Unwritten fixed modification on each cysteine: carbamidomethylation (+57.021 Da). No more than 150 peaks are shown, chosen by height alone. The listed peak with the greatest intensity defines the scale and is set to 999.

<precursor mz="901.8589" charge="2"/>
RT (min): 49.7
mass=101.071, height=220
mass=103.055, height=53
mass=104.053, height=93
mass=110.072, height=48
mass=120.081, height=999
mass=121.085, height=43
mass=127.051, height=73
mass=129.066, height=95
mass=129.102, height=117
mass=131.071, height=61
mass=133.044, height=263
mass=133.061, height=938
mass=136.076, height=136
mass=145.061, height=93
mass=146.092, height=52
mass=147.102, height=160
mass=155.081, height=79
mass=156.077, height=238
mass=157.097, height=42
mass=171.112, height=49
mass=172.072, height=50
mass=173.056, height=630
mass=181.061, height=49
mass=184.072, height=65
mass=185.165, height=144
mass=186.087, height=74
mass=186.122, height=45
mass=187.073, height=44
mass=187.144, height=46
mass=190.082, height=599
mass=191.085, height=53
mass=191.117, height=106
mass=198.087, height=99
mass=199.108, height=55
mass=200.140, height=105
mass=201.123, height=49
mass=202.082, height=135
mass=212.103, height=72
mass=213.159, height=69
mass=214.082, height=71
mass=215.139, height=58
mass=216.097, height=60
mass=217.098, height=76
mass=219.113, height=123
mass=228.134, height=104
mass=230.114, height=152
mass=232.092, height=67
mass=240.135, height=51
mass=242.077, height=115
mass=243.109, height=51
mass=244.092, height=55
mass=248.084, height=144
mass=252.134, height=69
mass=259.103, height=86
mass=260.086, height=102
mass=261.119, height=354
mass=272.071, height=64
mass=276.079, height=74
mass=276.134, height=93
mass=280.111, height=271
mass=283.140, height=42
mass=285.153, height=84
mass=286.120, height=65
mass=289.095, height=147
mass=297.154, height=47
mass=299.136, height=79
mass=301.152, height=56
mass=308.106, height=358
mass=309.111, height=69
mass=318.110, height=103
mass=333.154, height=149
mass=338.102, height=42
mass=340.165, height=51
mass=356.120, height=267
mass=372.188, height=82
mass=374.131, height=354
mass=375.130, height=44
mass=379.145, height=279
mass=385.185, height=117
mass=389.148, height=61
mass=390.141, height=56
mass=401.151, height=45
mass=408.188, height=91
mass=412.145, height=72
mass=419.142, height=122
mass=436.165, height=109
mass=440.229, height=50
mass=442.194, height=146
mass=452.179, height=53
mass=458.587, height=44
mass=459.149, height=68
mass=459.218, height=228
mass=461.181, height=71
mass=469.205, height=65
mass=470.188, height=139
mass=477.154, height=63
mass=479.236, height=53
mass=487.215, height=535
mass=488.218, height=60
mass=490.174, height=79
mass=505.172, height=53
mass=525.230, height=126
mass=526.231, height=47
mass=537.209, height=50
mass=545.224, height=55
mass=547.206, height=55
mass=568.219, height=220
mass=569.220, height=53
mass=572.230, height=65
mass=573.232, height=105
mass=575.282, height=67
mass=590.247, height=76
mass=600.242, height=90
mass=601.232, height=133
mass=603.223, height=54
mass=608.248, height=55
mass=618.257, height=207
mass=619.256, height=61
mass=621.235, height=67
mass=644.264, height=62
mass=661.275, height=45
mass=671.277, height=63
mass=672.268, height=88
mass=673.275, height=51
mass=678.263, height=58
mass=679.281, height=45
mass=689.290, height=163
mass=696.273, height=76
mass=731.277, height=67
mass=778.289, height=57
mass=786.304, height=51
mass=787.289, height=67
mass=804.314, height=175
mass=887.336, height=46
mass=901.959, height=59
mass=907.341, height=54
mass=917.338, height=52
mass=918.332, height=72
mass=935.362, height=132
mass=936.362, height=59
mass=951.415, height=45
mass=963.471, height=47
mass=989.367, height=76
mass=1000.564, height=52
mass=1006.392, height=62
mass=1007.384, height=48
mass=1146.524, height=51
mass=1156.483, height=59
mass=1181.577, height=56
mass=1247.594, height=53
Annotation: 133.061 y1 +N, 190.082 y2 +G, 261.119 y3 +A, 408.188 y4 +F, 568.219 y5 +C, 696.273 y6 +Q, 173.056 b2 +DG, 260.086 b3 +S, 374.131 b4 +N, 487.215 b5 +I, 618.257 b6 +M, 689.290 b7 +A, 804.314 b8 +D, 935.362 b9 +M, 1006.392 b10 +A, 172.072 y2-H2O, 243.109 y3-H2O, 244.092 y3-NH3, 242.077 b3-H2O, 356.120 b4-H2O, 469.205 b5-H2O, 470.188 b5-NH3, 600.242 b6-H2O, 601.232 b6-NH3, 671.277 b7-H2O, 672.268 b7-NH3, 786.304 b8-H2O, 787.289 b8-NH3, 917.338 b9-H2O, 918.332 b9-NH3, 989.367 b10-NH3, 145.061 a2, 232.092 a3, 459.218 a5, 129.066 AG internal, 184.072 SN-H2O internal, 187.073 AD internal, 191.117 FA-CO internal, 200.140 NI-CO internal, 202.082 SN internal, 212.103 TQ-H2O internal, 219.113 FA internal, 228.134 NI internal, 230.114 TQ internal, 259.103 GSN internal, 276.134 FAG internal, 280.111 CF-CO internal, 283.140 ATQ-H2O internal, 289.095 QC internal, 301.152 ATQ internal, 308.106 CF internal, 318.110 MAD internal, 372.188 GSNI internal, 379.145 CFA internal, 389.148 ADMA internal, 390.141 TQC internal, 436.165 QCF internal, 461.181 ATQC internal, 537.209 TQCF internal, 101.071 imm Q, 104.053 imm M, 120.081 imm F, 133.044 imm C(cam), 121.085 imm F isotope, 191.085 y2 isotope, 309.111 CF internal isotope, 375.130 b4 isotope, 488.218 b5 isotope, 569.220 y5 isotope, 619.256 b6 isotope, 673.275 b7-NH3 isotope, 936.362 b9 isotope
ID: DGSNIMADMATQCFAGN
How sure: very strong
Alternative assignments: none in contention
PTMs: only the fixed ones
Formula: C71H111N21O28S3
Monoisotopic mass: 1801.7070 Da
Mass error: -2.1 ppm
Cleavages seen: 15 of 16
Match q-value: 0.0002
Observed mass: 1801.703 Da

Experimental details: Digestion protease: trypsin. Instrument: Q Exactive HF (fragmentation by HCD).